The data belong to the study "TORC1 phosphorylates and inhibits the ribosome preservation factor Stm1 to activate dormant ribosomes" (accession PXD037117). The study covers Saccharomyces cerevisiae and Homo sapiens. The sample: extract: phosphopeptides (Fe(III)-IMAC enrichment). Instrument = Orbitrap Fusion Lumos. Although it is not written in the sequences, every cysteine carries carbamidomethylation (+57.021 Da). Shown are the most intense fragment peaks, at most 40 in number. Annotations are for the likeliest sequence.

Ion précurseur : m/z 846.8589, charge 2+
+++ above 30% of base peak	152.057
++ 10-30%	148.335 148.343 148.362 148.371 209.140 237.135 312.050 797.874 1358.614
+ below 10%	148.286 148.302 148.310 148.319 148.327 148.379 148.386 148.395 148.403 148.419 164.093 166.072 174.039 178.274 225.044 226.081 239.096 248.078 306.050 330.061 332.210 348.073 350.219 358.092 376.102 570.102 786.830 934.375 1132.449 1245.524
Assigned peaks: none
Peptide: not identified